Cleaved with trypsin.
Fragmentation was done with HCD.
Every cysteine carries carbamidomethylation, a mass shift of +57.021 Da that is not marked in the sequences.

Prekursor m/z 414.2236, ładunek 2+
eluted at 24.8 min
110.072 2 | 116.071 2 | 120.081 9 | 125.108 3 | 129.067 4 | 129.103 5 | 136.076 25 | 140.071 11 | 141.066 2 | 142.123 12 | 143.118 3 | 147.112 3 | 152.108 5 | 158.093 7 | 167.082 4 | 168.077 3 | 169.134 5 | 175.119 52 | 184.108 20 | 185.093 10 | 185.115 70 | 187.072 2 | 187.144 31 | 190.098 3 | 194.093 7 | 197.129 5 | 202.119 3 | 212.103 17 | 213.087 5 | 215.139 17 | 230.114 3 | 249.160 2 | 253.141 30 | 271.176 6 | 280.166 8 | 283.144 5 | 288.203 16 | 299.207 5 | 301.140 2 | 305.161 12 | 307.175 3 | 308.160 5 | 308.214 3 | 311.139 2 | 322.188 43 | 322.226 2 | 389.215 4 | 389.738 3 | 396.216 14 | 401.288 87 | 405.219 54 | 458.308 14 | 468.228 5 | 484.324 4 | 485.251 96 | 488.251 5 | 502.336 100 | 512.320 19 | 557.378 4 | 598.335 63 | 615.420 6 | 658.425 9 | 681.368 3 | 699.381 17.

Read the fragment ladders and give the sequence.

For precursor m/z 414.2236 and charge 2+: neutral mass 826.433 Da.

y ions in order from the C-terminus, measured from water plus a proton (19.018):
y1 175.119: +156.101 = R
y2 322.188: +147.069 = F
y3 485.251: +163.063 = Y
y4 598.335: +113.084 = L/I
y5 699.381: +101.046 = T
Subtracting the last y ion from MH+: 128.06 = Q

The matched sequence, QTIYFR, has a theoretical mass of 826.434 Da. Caveat: nothing in these steps tells L from I.

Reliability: confident, 99%
Interpreted peaks:
485.251 y(3)+
598.335 y(4)+
405.219 parent-H2O++
175.119 y(1)+
322.188 y(2)+
187.144 TI-CO internal
136.076 imm. Y
212.103 b(2)-H2O+
215.139 TI internal
699.381 y(5)+
305.161 y(2)-NH3+
120.081 imm. F
158.093 y(1)-NH3+
468.228 y(3)-NH3+
283.144 YF-CO internal
488.251 b(4)-H2O+
213.087 b(2)-NH3+
197.129 TI-H2O internal
681.368 y(5)-H2O+
230.114 b(2)+
202.119 a(2)+
311.139 YF internal